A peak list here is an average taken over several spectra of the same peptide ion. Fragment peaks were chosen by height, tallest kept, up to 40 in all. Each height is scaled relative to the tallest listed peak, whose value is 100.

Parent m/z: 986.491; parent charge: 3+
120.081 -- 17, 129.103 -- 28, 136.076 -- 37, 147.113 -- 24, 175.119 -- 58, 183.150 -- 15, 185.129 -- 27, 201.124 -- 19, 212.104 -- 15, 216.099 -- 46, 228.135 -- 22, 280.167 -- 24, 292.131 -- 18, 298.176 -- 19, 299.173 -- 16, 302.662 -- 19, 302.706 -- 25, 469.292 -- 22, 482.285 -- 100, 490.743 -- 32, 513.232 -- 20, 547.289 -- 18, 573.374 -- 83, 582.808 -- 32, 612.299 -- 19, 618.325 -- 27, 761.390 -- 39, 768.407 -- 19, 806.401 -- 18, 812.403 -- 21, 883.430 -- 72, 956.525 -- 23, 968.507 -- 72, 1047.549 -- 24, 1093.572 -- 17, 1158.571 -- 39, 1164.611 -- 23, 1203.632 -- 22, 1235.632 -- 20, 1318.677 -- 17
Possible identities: {"RVVNPSDDPIAASQAVVLSQAQAQN[+0.9840]SQY": "probable"}
PTMs: deamidation on N25; Calculated mass: 2956.4526 Da; Backbone bonds with an ion: 8 of 27; Protein: Flagellar hook-associated protein 3 (flgL, P29744); Protein positions: 35-62
Assigned peaks:
120.081 -- 17 = b2-NH3^2, 129.103 -- 28 = unknown, 136.076 -- 37 = imm Y, 147.113 -- 24 = unknown, 175.119 -- 58 = unknown, 183.150 -- 15 = unknown, 185.129 -- 27 = unknown, 201.124 -- 19 = unknown, 212.104 -- 15 = unknown, 216.099 -- 46 = unknown, 228.135 -- 22 = unknown, 280.167 -- 24 = unknown, 292.131 -- 18 = y2-H2O, 298.176 -- 19 = unknown, 299.173 -- 16 = int QAV, 302.662 -- 19 = unknown, 302.706 -- 25 = unknown, 469.292 -- 22 = b4, 482.285 -- 100 = unknown, 490.743 -- 32 = b9^2, 513.232 -- 20 = unknown, 547.289 -- 18 = b10^2, 573.374 -- 83 = unknown, 582.808 -- 32 = b11^2, 612.299 -- 19 = unknown, 618.325 -- 27 = b12^2, 761.390 -- 39 = b15^2, 768.407 -- 19 = b7, 806.401 -- 18 = unknown, 812.403 -- 21 = unknown, 883.430 -- 72 = b8, 956.525 -- 23 = unknown, 968.507 -- 72 = unknown, 1047.549 -- 24 = unknown, 1093.572 -- 17 = b10, 1158.571 -- 39 = unknown, 1164.611 -- 23 = b11, 1203.632 -- 22 = unknown, 1235.632 -- 20 = b12, 1318.677 -- 17 = unknown

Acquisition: Derived from Escherichia coli. Fragmentation used: HCD.